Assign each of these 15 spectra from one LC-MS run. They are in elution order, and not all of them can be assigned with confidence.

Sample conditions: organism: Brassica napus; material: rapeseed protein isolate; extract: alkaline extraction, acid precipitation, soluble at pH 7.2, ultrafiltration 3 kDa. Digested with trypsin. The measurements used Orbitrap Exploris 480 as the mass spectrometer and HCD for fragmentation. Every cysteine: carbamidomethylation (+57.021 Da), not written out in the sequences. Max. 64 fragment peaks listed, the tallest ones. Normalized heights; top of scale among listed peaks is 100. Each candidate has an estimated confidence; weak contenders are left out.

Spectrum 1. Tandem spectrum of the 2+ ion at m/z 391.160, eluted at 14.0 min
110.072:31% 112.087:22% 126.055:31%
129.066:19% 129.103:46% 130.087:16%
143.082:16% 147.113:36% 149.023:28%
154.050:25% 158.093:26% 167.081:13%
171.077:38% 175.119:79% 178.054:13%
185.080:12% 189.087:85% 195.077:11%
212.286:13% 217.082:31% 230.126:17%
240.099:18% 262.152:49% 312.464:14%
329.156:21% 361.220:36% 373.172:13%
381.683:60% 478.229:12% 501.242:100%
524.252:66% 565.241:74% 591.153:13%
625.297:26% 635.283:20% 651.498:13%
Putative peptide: unassigned

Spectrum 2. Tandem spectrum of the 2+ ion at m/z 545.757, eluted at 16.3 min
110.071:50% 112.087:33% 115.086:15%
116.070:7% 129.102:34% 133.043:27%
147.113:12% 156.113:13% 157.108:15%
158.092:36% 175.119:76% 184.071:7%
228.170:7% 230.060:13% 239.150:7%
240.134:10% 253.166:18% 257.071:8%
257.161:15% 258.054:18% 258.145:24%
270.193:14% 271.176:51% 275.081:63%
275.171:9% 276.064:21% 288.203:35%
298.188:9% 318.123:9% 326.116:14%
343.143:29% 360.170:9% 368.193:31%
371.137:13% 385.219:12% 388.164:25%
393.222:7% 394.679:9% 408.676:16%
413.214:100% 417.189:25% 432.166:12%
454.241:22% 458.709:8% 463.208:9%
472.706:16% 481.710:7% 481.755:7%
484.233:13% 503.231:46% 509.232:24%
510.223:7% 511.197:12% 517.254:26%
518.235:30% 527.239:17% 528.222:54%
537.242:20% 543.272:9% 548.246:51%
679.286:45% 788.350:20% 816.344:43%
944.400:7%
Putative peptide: RFEDMHQK (prob. 95%)
Elemental formula: C46H71N15O14S
Peak labels:
110.071:50%(imm H) 112.087:33%(imm R-NH3) 115.086:15%(?)
116.070:7%(?) 129.102:34%(y1-H2O) 133.043:27%(?)
147.113:12%(y1) 156.113:13%(?) 157.108:15%(?)
158.092:36%(?) 175.119:76%(?) 184.071:7%(?)
228.170:7%(?) 230.060:13%(?) 239.150:7%(?)
240.134:10%(?) 253.166:18%(?) 257.071:8%(?)
257.161:15%(y2-H2O) 258.054:18%(?) 258.145:24%(y2-NH3)
270.193:14%(?) 271.176:51%(?) 275.081:63%(?)
275.171:9%(y2) 276.064:21%(?) 288.203:35%(?)
298.188:9%(?) 318.123:9%(?) 326.116:14%(?)
343.143:29%(?) 360.170:9%(?) 368.193:31%(?)
371.137:13%(?) 385.219:12%(?) 388.164:25%(?)
393.222:7%(?) 394.679:9%(?) 408.676:16%(b6^2)
413.214:100%(?) 417.189:25%(?) 432.166:12%(?)
454.241:22%(?) 458.709:8%(?) 463.208:9%(?)
472.706:16%(b7^2) 481.710:7%(?) 481.755:7%(?)
484.233:13%(?) 503.231:46%(?) 509.232:24%(?)
510.223:7%(?) 511.197:12%(?) 517.254:26%(?)
518.235:30%(?) 527.239:17%(?) 528.222:54%(?)
537.242:20%(p-NH3^2) 543.272:9%(y4) 548.246:51%(b4)
679.286:45%(b5) 788.350:20%(a6) 816.344:43%(b6)
944.400:7%(b7)

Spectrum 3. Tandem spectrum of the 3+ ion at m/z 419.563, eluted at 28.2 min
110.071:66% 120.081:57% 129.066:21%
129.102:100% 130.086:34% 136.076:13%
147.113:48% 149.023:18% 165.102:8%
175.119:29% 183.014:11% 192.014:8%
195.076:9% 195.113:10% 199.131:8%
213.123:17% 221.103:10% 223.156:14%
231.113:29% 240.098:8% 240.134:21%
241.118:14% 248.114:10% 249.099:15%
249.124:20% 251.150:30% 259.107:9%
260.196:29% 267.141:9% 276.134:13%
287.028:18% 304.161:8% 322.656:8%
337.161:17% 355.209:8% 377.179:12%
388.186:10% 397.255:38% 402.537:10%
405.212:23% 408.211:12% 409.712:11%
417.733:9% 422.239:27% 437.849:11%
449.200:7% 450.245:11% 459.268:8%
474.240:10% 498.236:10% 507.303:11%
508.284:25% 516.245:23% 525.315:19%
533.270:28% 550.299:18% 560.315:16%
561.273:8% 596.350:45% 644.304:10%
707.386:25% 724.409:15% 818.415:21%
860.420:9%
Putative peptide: KEFQQAQHLK (prob. 99%)
Elemental formula: C56H89N17O16
Peak labels:
110.071:66%(imm H) 120.081:57%(imm F) 129.066:21%(?)
129.102:100%(y1-H2O) 130.086:34%(y1-NH3) 136.076:13%(?)
147.113:48%(y1) 149.023:18%(?) 165.102:8%(?)
175.119:29%(?) 183.014:11%(?) 192.014:8%(?)
195.076:9%(?) 195.113:10%(?) 199.131:8%(y3^2)
213.123:17%(?) 221.103:10%(?) 223.156:14%(int(HL-CO))
231.113:29%(?) 240.098:8%(?) 240.134:21%(b2-H2O)
241.118:14%(b2-NH3) 248.114:10%(?) 249.099:15%(?)
249.124:20%(?) 251.150:30%(int(HL)) 259.107:9%(?)
260.196:29%(y2) 267.141:9%(b4^2) 276.134:13%(int(FQ))
287.028:18%(?) 304.161:8%(?) 322.656:8%(b5-NH3^2)
337.161:17%(int(AQH)) 355.209:8%(?) 377.179:12%(?)
388.186:10%(b3-NH3) 397.255:38%(y3) 402.537:10%(?)
405.212:23%(b3) 408.211:12%(?) 409.712:11%(?)
417.733:9%(?) 422.239:27%(?) 437.849:11%(?)
449.200:7%(?) 450.245:11%(int(AQHL)) 459.268:8%(?)
474.240:10%(?) 498.236:10%(?) 507.303:11%(y4-H2O)
508.284:25%(y4-NH3) 516.245:23%(b4-NH3) 525.315:19%(y4)
533.270:28%(b4) 550.299:18%(?) 560.315:16%(?)
561.273:8%(?) 596.350:45%(y5) 644.304:10%(b5-NH3)
707.386:25%(y6-NH3) 724.409:15%(y6) 818.415:21%(?)
860.420:9%(b7)

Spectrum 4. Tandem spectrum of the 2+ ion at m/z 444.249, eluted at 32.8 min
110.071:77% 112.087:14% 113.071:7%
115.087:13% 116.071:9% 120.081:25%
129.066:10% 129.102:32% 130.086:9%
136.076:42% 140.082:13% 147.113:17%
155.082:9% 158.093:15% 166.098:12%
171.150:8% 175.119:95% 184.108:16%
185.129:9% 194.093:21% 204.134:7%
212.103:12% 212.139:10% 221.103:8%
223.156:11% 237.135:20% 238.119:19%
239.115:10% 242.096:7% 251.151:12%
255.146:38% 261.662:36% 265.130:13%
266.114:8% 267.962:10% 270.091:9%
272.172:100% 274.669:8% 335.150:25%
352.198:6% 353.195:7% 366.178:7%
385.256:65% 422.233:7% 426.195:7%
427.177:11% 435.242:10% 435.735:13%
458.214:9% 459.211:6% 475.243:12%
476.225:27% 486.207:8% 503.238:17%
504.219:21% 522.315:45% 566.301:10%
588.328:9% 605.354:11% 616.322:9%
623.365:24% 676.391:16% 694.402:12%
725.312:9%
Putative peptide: HLDHLPR (prob. 60%); alternatively anything else (prob. 40%)
Peak labels:
110.071:77%(imm H) 112.087:14%(imm R-NH3) 113.071:7%(?)
115.087:13%(?) 116.071:9%(?) 120.081:25%(?)
129.066:10%(?) 129.102:32%(?) 130.086:9%(?)
136.076:42%(?) 140.082:13%(?) 147.113:17%(?)
155.082:9%(?) 158.093:15%(y1-NH3) 166.098:12%(?)
171.150:8%(?) 175.119:95%(y1) 184.108:16%(?)
185.129:9%(?) 194.093:21%(?) 204.134:7%(?)
212.103:12%(?) 212.139:10%(?) 221.103:8%(?)
223.156:11%(a2) 237.135:20%(?) 238.119:19%(?)
239.115:10%(?) 242.096:7%(?) 251.151:12%(b2)
255.146:38%(y2-NH3) 261.662:36%(y4^2) 265.130:13%(?)
266.114:8%(?) 267.962:10%(?) 270.091:9%(?)
272.172:100%(y2) 274.669:8%(?) 335.150:25%(?)
352.198:6%(?) 353.195:7%(?) 366.178:7%(b3)
385.256:65%(y3) 422.233:7%(?) 426.195:7%(?)
427.177:11%(?) 435.242:10%(p-H2O^2) 435.735:13%(p-NH3^2)
458.214:9%(?) 459.211:6%(?) 475.243:12%(a4)
476.225:27%(?) 486.207:8%(?) 503.238:17%(b4)
504.219:21%(?) 522.315:45%(y4) 566.301:10%(?)
588.328:9%(a5) 605.354:11%(?) 616.322:9%(b5)
623.365:24%(?) 676.391:16%(?) 694.402:12%(?)
725.312:9%(?)

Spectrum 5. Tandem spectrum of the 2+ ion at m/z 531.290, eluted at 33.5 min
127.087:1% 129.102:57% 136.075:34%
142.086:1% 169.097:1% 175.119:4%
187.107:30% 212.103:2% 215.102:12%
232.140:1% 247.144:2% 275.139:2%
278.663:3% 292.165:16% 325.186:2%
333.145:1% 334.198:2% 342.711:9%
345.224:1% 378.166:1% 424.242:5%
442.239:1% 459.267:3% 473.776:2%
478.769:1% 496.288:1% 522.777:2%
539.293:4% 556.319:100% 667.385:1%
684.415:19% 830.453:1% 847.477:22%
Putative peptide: DVYKGPQVR (prob. 70%); alternatively DVYKPGQVR (prob. 15%); alternatively anything else (prob. 15%)
Peak labels, taking the likeliest candidate:
127.087:1%(?) 129.102:57%(?) 136.075:34%(imm Y)
142.086:1%(?) 169.097:1%(?) 175.119:4%(y1)
187.107:30%(a2) 212.103:2%(?) 215.102:12%(b2)
232.140:1%(?) 247.144:2%(?) 275.139:2%(?)
278.663:3%(y5^2) 292.165:16%(int(YK)) 325.186:2%(int(PQV))
333.145:1%(?) 334.198:2%(y6-NH3^2) 342.711:9%(y6^2)
345.224:1%(?) 378.166:1%(b3) 424.242:5%(y7^2)
442.239:1%(?) 459.267:3%(?) 473.776:2%(y8^2)
478.769:1%(?) 496.288:1%(?) 522.777:2%(p-NH3^2)
539.293:4%(y5-NH3) 556.319:100%(y5) 667.385:1%(y6-NH3)
684.415:19%(y6) 830.453:1%(y7-NH3) 847.477:22%(y7)

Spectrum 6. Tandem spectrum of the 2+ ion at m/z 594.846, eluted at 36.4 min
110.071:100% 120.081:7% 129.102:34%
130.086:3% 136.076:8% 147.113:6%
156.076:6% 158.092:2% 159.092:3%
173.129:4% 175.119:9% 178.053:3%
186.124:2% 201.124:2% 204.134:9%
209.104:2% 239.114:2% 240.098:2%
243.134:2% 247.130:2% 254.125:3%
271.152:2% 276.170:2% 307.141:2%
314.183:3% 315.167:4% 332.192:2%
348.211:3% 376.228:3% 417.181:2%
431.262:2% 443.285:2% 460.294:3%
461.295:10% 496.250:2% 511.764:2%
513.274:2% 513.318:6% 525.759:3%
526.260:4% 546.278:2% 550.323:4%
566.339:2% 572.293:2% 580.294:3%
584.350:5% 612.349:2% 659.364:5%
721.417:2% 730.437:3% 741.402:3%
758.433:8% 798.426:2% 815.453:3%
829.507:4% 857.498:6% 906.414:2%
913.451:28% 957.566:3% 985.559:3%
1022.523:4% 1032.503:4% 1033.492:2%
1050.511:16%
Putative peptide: RGGAGFLVVQGK (prob. 50%); alternatively RGGAGFIVVQGK (prob. 50%)
Peak labels, taking the likeliest candidate:
110.071:100%(?) 120.081:7%(imm F) 129.102:34%(y1-H2O)
130.086:3%(y1-NH3) 136.076:8%(?) 147.113:6%(y1)
156.076:6%(?) 158.092:2%(?) 159.092:3%(?)
173.129:4%(?) 175.119:9%(?) 178.053:3%(?)
186.124:2%(y2-H2O) 201.124:2%(?) 204.134:9%(y2)
209.104:2%(?) 239.114:2%(?) 240.098:2%(?)
243.134:2%(?) 247.130:2%(?) 254.125:3%(b3-NH3)
271.152:2%(b3) 276.170:2%(?) 307.141:2%(?)
314.183:3%(y3-H2O) 315.167:4%(y3-NH3) 332.192:2%(y3)
348.211:3%(?) 376.228:3%(?) 417.181:2%(?)
431.262:2%(y4) 443.285:2%(?) 460.294:3%(?)
461.295:10%(?) 496.250:2%(?) 511.764:2%(?)
513.274:2%(?) 513.318:6%(?) 525.759:3%(?)
526.260:4%(?) 546.278:2%(b6) 550.323:4%(?)
566.339:2%(?) 572.293:2%(?) 580.294:3%(?)
584.350:5%(?) 612.349:2%(?) 659.364:5%(b7)
721.417:2%(?) 730.437:3%(a8) 741.402:3%(b8-NH3)
758.433:8%(b8) 798.426:2%(?) 815.453:3%(?)
829.507:4%(a9) 857.498:6%(b9) 906.414:2%(?)
913.451:28%(?) 957.566:3%(a10) 985.559:3%(b10)
1022.523:4%(?) 1032.503:4%(?) 1033.492:2%(?)
1050.511:16%(?)

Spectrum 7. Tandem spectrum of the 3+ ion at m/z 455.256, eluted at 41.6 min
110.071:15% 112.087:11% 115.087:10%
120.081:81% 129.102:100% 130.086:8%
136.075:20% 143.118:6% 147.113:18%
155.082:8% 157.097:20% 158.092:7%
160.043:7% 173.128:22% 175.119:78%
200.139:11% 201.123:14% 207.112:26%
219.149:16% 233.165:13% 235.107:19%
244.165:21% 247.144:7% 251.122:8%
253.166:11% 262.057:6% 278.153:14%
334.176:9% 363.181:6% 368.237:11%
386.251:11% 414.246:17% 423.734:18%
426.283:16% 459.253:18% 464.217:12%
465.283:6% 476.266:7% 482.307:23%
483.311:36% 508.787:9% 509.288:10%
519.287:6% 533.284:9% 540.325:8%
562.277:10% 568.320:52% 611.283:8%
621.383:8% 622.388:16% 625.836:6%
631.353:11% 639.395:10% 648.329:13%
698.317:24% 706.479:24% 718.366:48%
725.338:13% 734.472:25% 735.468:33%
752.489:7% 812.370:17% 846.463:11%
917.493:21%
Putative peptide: LSFVAKGQGLMGR (prob. 99%)
Elemental formula: C60H102N18O16S
Peak labels:
110.071:15%(?) 112.087:11%(imm R-NH3) 115.087:10%(?)
120.081:81%(imm F) 129.102:100%(?) 130.086:8%(?)
136.075:20%(?) 143.118:6%(?) 147.113:18%(?)
155.082:8%(?) 157.097:20%(?) 158.092:7%(y1-NH3)
160.043:7%(?) 173.128:22%(a2) 175.119:78%(y1)
200.139:11%(?) 201.123:14%(b2) 207.112:26%(?)
219.149:16%(?) 233.165:13%(?) 235.107:19%(?)
244.165:21%(?) 247.144:7%(?) 251.122:8%(?)
253.166:11%(?) 262.057:6%(?) 278.153:14%(?)
334.176:9%(int(SFV)) 363.181:6%(y3) 368.237:11%(?)
386.251:11%(?) 414.246:17%(?) 423.734:18%(y8^2)
426.283:16%(?) 459.253:18%(y9^2) 464.217:12%(?)
465.283:6%(?) 476.266:7%(y4) 482.307:23%(?)
483.311:36%(?) 508.787:9%(y10^2) 509.288:10%(y10^2+i)
519.287:6%(?) 533.284:9%(y5) 540.325:8%(?)
562.277:10%(?) 568.320:52%(?) 611.283:8%(?)
621.383:8%(?) 622.388:16%(?) 625.836:6%(y12^2)
631.353:11%(?) 639.395:10%(?) 648.329:13%(?)
698.317:24%(?) 706.479:24%(?) 718.366:48%(y7)
725.338:13%(?) 734.472:25%(?) 735.468:33%(?)
752.489:7%(?) 812.370:17%(?) 846.463:11%(y8)
917.493:21%(y9)

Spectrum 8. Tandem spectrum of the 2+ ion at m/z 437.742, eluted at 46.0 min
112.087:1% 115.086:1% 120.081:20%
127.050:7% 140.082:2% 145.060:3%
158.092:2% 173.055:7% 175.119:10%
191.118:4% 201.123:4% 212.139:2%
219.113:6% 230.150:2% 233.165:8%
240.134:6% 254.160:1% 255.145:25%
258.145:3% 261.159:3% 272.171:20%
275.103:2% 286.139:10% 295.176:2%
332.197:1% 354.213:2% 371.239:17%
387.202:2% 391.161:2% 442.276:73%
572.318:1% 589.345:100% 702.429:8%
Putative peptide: GDIFAVPR (prob. 99%)
Elemental formula: C40H63N11O11
Peak labels:
112.087:1%(imm R-NH3) 115.086:1%(?) 120.081:20%(imm F)
127.050:7%(?) 140.082:2%(?) 145.060:3%(a2)
158.092:2%(y1-NH3) 173.055:7%(b2) 175.119:10%(y1)
191.118:4%(int(FA-CO)) 201.123:4%(?) 212.139:2%(?)
219.113:6%(int(FA)) 230.150:2%(?) 233.165:8%(int(IF-CO))
240.134:6%(?) 254.160:1%(y2-H2O) 255.145:25%(y2-NH3)
258.145:3%(a3) 261.159:3%(int(IF)) 272.171:20%(y2)
275.103:2%(?) 286.139:10%(b3) 295.176:2%(y5^2)
332.197:1%(int(IFA)) 354.213:2%(y3-NH3) 371.239:17%(y3)
387.202:2%(?) 391.161:2%(?) 442.276:73%(y4)
572.318:1%(y5-NH3) 589.345:100%(y5) 702.429:8%(y6)

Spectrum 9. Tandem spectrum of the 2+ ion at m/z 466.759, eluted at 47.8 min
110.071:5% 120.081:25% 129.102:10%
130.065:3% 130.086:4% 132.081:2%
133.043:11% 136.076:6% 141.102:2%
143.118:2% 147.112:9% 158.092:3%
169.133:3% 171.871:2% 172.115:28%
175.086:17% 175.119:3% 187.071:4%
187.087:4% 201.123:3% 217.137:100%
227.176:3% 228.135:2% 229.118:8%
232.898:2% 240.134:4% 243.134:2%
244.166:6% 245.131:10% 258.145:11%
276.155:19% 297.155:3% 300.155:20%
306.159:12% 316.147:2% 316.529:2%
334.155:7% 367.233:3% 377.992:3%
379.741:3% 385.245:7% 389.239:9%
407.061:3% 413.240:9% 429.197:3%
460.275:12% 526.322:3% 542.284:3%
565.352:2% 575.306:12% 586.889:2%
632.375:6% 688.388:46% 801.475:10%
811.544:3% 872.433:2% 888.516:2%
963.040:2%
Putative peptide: MILDAIEK (prob. 99%)
Elemental formula: C41H73N9O13S
Peak labels:
110.071:5%(?) 120.081:25%(?) 129.102:10%(y1-H2O)
130.065:3%(?) 130.086:4%(y1-NH3) 132.081:2%(?)
133.043:11%(?) 136.076:6%(?) 141.102:2%(?)
143.118:2%(?) 147.112:9%(y1) 158.092:3%(?)
169.133:3%(?) 171.871:2%(?) 172.115:28%(?)
175.086:17%(?) 175.119:3%(?) 187.071:4%(int(DA))
187.087:4%(?) 201.123:3%(int(LD-CO)) 217.137:100%(a2)
227.176:3%(int(IL)) 228.135:2%(?) 229.118:8%(int(LD))
232.898:2%(?) 240.134:4%(?) 243.134:2%(int(IE))
244.166:6%(?) 245.131:10%(b2) 258.145:11%(y2-H2O)
276.155:19%(y2) 297.155:3%(?) 300.155:20%(int(LDA))
306.159:12%(?) 316.147:2%(?) 316.529:2%(?)
334.155:7%(?) 367.233:3%(?) 377.992:3%(?)
379.741:3%(?) 385.245:7%(?) 389.239:9%(y3)
407.061:3%(?) 413.240:9%(int(ILDA)) 429.197:3%(int(DAIE))
460.275:12%(y4) 526.322:3%(?) 542.284:3%(?)
565.352:2%(?) 575.306:12%(y5) 586.889:2%(?)
632.375:6%(?) 688.388:46%(y6) 801.475:10%(y7)
811.544:3%(?) 872.433:2%(?) 888.516:2%(?)
963.040:2%(?)

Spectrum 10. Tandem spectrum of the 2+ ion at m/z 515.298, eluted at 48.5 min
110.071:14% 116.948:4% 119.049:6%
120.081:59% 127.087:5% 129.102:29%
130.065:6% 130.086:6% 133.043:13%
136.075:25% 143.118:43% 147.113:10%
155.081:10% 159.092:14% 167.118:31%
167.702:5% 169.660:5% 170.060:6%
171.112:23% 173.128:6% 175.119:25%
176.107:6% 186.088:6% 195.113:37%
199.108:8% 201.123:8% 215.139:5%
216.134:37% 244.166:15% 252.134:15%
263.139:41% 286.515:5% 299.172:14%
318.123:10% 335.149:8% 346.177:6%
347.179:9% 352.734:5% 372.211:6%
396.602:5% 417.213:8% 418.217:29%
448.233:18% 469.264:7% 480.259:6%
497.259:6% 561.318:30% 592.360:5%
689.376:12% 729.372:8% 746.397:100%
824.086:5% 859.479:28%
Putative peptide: GLIGQIICR (prob. 99%)
Elemental formula: C44H80N14O12S
Peak labels:
110.071:14%(?) 116.948:4%(?) 119.049:6%(?)
120.081:59%(?) 127.087:5%(?) 129.102:29%(?)
130.065:6%(?) 130.086:6%(?) 133.043:13%(imm C(cam))
136.075:25%(?) 143.118:43%(a2) 147.113:10%(?)
155.081:10%(?) 159.092:14%(?) 167.118:31%(?)
167.702:5%(?) 169.660:5%(?) 170.060:6%(?)
171.112:23%(b2) 173.128:6%(?) 175.119:25%(y1)
176.107:6%(?) 186.088:6%(?) 195.113:37%(?)
199.108:8%(?) 201.123:8%(?) 215.139:5%(?)
216.134:37%(?) 244.166:15%(?) 252.134:15%(?)
263.139:41%(?) 286.515:5%(?) 299.172:14%(int(IGQ))
318.123:10%(y2-NH3) 335.149:8%(y2) 346.177:6%(?)
347.179:9%(?) 352.734:5%(?) 372.211:6%(?)
396.602:5%(?) 417.213:8%(?) 418.217:29%(?)
448.233:18%(y3) 469.264:7%(?) 480.259:6%(?)
497.259:6%(?) 561.318:30%(y4) 592.360:5%(?)
689.376:12%(y5) 729.372:8%(y6-NH3) 746.397:100%(y6)
824.086:5%(?) 859.479:28%(y7)

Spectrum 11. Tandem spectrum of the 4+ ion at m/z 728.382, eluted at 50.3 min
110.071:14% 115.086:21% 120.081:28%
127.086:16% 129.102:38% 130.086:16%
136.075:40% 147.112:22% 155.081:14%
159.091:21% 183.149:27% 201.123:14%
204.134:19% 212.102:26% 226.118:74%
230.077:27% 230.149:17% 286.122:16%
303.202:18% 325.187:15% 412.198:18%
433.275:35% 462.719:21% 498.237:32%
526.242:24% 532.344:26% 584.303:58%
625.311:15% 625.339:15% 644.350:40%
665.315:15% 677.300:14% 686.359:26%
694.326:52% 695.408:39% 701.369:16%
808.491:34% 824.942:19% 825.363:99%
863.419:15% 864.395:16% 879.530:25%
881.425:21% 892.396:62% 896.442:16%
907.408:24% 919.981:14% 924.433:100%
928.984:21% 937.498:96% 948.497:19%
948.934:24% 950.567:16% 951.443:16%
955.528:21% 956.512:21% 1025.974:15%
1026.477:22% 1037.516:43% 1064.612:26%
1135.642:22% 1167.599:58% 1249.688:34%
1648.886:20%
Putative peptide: GSIHNNAMVLPQWNVNANAALYVTKGK (prob. 99%)
Elemental formula: C129H204N38O37S
Peak labels:
110.071:14%(imm H) 115.086:21%(?) 120.081:28%(?)
127.086:16%(?) 129.102:38%(y1-H2O) 130.086:16%(y1-NH3)
136.075:40%(imm Y) 147.112:22%(y1) 155.081:14%(?)
159.091:21%(imm W) 183.149:27%(?) 201.123:14%(int(SI))
204.134:19%(y2) 212.102:26%(?) 226.118:74%(int(PQ))
230.077:27%(?) 230.149:17%(a3) 286.122:16%(?)
303.202:18%(?) 325.187:15%(?) 412.198:18%(int(PQW))
433.275:35%(y4) 462.719:21%(b9^2) 498.237:32%(?)
526.242:24%(int(PQWN)) 532.344:26%(y5) 584.303:58%(?)
625.311:15%(int(PQWNV)) 625.339:15%(?) 644.350:40%(?)
665.315:15%(?) 677.300:14%(b7-NH3) 686.359:26%(?)
694.326:52%(b7) 695.408:39%(y6) 701.369:16%(?)
808.491:34%(y7) 824.942:19%(y15^2) 825.363:99%(b8)
863.419:15%(?) 864.395:16%(?) 879.530:25%(y8)
881.425:21%(?) 892.396:62%(?) 896.442:16%(a9)
907.408:24%(b9-NH3) 919.981:14%(?) 924.433:100%(b9)
928.984:21%(y17-NH3^2) 937.498:96%(y17^2) 948.497:19%(?)
948.934:24%(?) 950.567:16%(y9) 951.443:16%(?)
955.528:21%(?) 956.512:21%(?) 1025.974:15%(?)
1026.477:22%(?) 1037.516:43%(b10) 1064.612:26%(y10)
1135.642:22%(y11) 1167.599:58%(?) 1249.688:34%(y12)
1648.886:20%(y15)

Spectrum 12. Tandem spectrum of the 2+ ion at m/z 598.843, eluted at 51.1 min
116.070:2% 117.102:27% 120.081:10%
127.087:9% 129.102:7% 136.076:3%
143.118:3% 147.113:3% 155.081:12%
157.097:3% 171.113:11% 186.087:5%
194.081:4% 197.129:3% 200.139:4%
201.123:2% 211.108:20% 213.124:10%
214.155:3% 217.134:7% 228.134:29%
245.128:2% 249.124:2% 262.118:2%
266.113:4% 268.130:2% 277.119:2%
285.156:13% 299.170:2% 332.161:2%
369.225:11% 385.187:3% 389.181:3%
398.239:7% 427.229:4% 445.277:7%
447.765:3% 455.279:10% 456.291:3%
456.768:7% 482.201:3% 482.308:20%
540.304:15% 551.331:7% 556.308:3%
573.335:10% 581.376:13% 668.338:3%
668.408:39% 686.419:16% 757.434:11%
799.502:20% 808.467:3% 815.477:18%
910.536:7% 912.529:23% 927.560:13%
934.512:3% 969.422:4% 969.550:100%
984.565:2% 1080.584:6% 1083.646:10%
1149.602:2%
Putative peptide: no reliable match
A peptide near this m/z would explain some peaks: IGVQIIQNALK (2+, m/z 598.87): 147.113 (y1), 171.113 (b2), 398.239 (b4), 445.277 (y4), 573.335 (y5), 686.419 (y6), 799.502 (y7), 927.560 (y8), 1083.646 (y10)

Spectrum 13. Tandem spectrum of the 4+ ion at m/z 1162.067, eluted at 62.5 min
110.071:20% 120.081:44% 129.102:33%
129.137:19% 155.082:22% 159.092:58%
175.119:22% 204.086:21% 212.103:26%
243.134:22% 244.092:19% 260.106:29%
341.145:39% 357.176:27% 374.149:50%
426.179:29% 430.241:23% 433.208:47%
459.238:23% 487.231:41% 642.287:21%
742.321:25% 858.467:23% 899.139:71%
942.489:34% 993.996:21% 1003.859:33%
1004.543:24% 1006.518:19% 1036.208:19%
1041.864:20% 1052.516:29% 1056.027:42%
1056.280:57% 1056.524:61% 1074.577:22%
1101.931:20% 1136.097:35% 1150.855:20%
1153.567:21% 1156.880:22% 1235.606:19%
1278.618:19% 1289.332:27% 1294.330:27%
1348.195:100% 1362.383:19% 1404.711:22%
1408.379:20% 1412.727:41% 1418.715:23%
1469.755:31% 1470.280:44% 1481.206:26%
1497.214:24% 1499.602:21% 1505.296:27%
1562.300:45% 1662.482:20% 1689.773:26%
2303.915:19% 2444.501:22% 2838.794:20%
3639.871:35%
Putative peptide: no reliable match

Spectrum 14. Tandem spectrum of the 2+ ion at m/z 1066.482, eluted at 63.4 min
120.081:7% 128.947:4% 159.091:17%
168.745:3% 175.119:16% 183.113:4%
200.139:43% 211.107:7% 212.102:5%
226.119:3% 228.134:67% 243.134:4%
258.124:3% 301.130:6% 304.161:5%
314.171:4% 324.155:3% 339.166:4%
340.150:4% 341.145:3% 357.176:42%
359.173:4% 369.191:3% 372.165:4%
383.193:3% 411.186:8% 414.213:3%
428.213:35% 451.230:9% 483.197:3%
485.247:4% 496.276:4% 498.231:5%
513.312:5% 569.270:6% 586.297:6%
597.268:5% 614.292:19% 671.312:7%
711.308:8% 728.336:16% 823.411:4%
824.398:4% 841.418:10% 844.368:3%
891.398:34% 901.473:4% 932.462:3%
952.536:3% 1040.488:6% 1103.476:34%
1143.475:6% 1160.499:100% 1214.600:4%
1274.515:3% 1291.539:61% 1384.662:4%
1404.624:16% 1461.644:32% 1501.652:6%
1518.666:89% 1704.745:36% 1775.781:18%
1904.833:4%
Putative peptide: NLEAWGGLMGPDYNYFER (prob. 99%)
Elemental formula: C97H134N24O29S
Peak labels:
120.081:7%(imm F) 128.947:4%(?) 159.091:17%(imm W)
168.745:3%(?) 175.119:16%(y1) 183.113:4%(?)
200.139:43%(a2) 211.107:7%(b2-NH3) 212.102:5%(?)
226.119:3%(?) 228.134:67%(b2) 243.134:4%(int(LE))
258.124:3%(int(AW)) 301.130:6%(int(WGG)) 304.161:5%(y2)
314.171:4%(int(LEA)) 324.155:3%(?) 339.166:4%(b3-H2O)
340.150:4%(b3-NH3) 341.145:3%(?) 357.176:42%(b3)
359.173:4%(int(GGLM)) 369.191:3%(?) 372.165:4%(int(AWGG))
383.193:3%(?) 411.186:8%(b4-NH3) 414.213:3%(int(WGGL))
428.213:35%(b4) 451.230:9%(y3) 483.197:3%(?)
485.247:4%(?) 496.276:4%(?) 498.231:5%(?)
513.312:5%(?) 569.270:6%(?) 586.297:6%(a5)
597.268:5%(b5-NH3) 614.292:19%(b5) 671.312:7%(b6)
711.308:8%(b7-NH3) 728.336:16%(b7) 823.411:4%(b8-H2O)
824.398:4%(b8-NH3) 841.418:10%(b8) 844.368:3%(y14-NH3^2)
891.398:34%(y6) 901.473:4%(?) 932.462:3%(?)
952.536:3%(?) 1040.488:6%(?) 1103.476:34%(y8)
1143.475:6%(y9-NH3) 1160.499:100%(y9) 1214.600:4%(?)
1274.515:3%(y10-NH3) 1291.539:61%(y10) 1384.662:4%(?)
1404.624:16%(b13) 1461.644:32%(y12) 1501.652:6%(b14-NH3)
1518.666:89%(b14) 1704.745:36%(y14) 1775.781:18%(y15)
1904.833:4%(y16)

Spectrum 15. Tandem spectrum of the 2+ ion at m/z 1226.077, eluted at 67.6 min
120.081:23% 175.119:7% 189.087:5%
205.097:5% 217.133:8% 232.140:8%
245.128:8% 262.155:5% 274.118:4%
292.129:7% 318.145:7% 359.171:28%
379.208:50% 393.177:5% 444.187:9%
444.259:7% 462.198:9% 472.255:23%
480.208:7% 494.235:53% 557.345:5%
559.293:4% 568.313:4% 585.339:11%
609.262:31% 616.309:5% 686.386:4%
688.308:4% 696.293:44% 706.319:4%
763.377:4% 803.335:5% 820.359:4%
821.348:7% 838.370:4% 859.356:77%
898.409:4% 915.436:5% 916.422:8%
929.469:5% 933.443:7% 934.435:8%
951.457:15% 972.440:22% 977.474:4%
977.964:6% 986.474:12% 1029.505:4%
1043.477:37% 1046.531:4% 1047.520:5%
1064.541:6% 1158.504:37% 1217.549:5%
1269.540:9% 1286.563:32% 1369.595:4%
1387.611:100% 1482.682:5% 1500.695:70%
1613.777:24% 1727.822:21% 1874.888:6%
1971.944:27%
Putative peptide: not identified
A peptide near this m/z would explain some peaks: STFGSPFNLLTQDAIYSNDFGR (2+, m/z 1225.58): 175.119 (y1), 189.087 (b2), 232.140 (y2), 379.208 (y3), 393.177 (b4), 480.208 (b5), 494.235 (y4), 838.370 (b8), 951.457 (b9), 1064.541 (b10)